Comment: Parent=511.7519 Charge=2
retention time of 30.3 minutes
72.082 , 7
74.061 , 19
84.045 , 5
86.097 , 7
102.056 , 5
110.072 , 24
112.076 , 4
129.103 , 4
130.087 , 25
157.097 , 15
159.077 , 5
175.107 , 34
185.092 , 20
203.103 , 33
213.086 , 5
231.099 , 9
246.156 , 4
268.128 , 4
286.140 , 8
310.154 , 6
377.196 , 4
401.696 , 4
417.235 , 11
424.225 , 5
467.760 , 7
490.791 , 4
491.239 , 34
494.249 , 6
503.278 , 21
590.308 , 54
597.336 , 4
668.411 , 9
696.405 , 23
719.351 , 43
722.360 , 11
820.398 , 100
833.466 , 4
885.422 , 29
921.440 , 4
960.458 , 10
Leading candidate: TTTEVNMAR, 0.99
Theoretical neutral mass: 1021.4862 Da; Error: +2.9 ppm; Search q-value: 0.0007; Protein's organism: Homo sapiens; Precursor neutral mass: 1021.489 Da
Annotated peaks:
mz,ion
72.082,imm. V
74.061,a1
84.045,imm. E-H2O
102.056,imm. E
175.107,a2
185.092,b2-H2O
203.103,b2
213.086,int TE-H2O
231.099,int TE
246.156,y2
286.140,b3-H2O
377.196,y3
401.696,y7-H2O(2+)
491.239,y4
590.308,y5
719.351,y6
820.398,y7
921.440,y8

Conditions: The sample material stems from Homo sapiens. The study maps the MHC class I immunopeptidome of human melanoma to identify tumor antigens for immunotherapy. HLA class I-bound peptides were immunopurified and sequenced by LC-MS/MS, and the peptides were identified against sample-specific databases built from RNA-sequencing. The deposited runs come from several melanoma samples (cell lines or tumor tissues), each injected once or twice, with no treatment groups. Conditions of this sample: extract: MHC class I immunoprecipitated peptides. The workflow contained no protease digestion step. Recorded on orbitrap.